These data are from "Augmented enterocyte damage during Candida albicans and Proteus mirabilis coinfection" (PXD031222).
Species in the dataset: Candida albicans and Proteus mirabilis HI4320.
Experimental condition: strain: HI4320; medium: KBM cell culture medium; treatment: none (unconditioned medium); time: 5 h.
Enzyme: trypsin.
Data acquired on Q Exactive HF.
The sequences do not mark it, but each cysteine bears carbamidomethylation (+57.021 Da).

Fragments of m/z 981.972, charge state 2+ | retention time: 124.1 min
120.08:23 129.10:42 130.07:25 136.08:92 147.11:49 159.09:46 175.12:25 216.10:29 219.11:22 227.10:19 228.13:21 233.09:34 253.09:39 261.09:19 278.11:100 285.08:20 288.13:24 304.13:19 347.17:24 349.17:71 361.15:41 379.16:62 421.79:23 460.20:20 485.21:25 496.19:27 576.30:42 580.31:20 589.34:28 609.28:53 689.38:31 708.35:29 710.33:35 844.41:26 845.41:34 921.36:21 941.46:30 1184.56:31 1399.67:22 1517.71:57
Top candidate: YNTWTLGWHDIVQSDK
How sure: confident
Alternatives: -
Calculated mass: 1961.9272 Da
Intensity explained: 57%
Backbone bonds with an ion: 8 of 15
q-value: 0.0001
Protein match: DNA helicase (PMI2478, B4EWU5)
Residues: 1800-1815
Protein's organism: Proteus mirabilis
Order not shown by the fragments: Y1-N2, W4-L6, G7-W8, H9-D10, V12-Q13, S14-D15
What each peak is: y(1)-H2O at 129.10, immonium Y at 136.08, y(1) at 147.11, immonium W at 159.09, internal NT at 216.10, internal VQ at 228.13, internal HD at 253.09, b(2)-NH3 at 261.09, b(2) at 278.11, internal TW at 288.13, y(3) at 349.17, b(3)-H2O at 361.15, b(3) at 379.16, internal GWHD at 496.19, y(5) at 576.30, y(6) at 689.38, y(8) at 941.46, y(10) at 1184.56